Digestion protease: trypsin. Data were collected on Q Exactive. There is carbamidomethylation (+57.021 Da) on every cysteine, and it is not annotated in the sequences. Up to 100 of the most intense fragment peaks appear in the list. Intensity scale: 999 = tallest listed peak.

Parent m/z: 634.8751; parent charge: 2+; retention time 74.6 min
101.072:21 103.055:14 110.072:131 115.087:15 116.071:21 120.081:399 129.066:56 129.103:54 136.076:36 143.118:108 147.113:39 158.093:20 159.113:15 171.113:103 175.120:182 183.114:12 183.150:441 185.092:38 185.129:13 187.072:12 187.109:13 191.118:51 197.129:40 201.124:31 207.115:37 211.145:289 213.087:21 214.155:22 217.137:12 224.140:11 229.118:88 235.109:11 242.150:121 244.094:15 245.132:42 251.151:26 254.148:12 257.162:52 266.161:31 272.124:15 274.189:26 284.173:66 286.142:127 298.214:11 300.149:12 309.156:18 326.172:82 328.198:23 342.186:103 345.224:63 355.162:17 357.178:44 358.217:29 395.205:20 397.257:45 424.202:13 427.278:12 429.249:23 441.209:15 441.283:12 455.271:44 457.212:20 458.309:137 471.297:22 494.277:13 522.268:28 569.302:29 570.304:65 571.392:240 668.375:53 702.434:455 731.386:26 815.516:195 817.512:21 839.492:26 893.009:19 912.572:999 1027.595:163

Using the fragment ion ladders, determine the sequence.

Precursor record: m/z 634.8751 | charge 2+ | neutral mass 1267.736 Da.

In the y series, reading runs from the C-terminus and begins at water plus a proton (19.018):
y1 175.120: +156.102 = R
y2 274.189: +99.069 = V
y3 345.224: +71.035 = A
y4 458.309: +113.085 = L/I
y5 571.392: +113.083 = L/I
y6 702.434: +131.042 = M
y7 815.516: +113.082 = L/I
y8 912.572: +97.056 = P
y9 1027.595: +115.023 = D
The last y ion falls 241.15 short of MH+, which corresponds to possibly L/I + Q

Reading from the N-terminal end, the b series starts at a proton (1.007):
b? 129.066: +128.059 = possibly Q, or A + G
b? 242.150: +113.084 = L/I
b? 357.178: +115.028 = D

These steps get as far as <gap 128.059>LDPLMLLAVR, leaving the gaps open. L stands for leucine or isoleucine, which have the same mass.

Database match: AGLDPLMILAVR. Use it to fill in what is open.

128.059 Da is AG, whose residues add up to 128.059.
The peptide's calculated mass is 1267.732 Da.

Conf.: 99%
Matched peaks: a2 101.072, b2 129.066, int. GL-28 143.118, y1-17 158.093, int. GL 171.113, y1 175.120, int. PL-28 183.150, int. DP-28 185.092, int. LA 185.129, int. LD-28 201.124, int. PL 211.145, int. DP 213.087, a3 214.155, int. LM-28 217.137, b3-18 224.140, int. LD 229.118, b3 242.150, int. LM 245.132, y2-17 257.162, y2 274.189, int. GLD 286.142, int. ILA 298.214, int. LDP 326.172, y3-17 328.198, int. PLM 342.186, y3 345.224, b4 357.178, int. LMI 358.217, y4-17 441.283, int. PLMI 455.271, int. DPLM 457.212, y4 458.309, y5 571.392, y6 702.434, y7 815.516, y8 912.572, y9 1027.595
Likely interfering peptide: FAPIFSVADLGIVGDLHK [z=3] - y1 147.113, y2 284.173, y3 397.257, b4 429.249, y5 569.302, y6 668.375